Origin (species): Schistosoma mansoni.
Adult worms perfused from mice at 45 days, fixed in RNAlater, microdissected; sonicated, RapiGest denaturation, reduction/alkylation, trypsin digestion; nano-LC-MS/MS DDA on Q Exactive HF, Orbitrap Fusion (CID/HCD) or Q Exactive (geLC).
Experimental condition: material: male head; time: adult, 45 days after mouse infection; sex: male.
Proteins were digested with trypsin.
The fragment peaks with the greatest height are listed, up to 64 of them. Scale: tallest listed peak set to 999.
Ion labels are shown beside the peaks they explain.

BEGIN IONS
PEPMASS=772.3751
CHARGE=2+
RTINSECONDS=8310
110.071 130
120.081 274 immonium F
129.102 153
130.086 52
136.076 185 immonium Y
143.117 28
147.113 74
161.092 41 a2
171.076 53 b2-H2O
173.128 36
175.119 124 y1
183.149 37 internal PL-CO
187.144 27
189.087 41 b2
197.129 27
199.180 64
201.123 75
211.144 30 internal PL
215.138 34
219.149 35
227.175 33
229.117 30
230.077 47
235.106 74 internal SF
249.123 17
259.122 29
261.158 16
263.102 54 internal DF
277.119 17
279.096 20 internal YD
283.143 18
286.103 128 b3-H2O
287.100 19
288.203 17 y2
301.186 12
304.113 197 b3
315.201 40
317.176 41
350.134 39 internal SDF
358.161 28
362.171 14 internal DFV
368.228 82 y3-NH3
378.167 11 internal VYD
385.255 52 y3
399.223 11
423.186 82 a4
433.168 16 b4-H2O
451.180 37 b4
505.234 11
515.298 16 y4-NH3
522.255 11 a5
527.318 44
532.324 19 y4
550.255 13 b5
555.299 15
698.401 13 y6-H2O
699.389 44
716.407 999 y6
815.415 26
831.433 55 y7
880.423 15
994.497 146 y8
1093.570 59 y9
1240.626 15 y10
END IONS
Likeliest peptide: TSDFVYDPSFPLR (99%)
Elemental formula: C72H102N16O22; Calculated mass: 1542.7355 Da; Error: +0.1 ppm; Bond coverage: 10 of 12; Protein: Putative cytosolic purine 5-nucleotidase (A0A3Q0KP95); Protein positions: 77-89; Species: Schistosoma mansoni; Observed mass: 1542.736 Da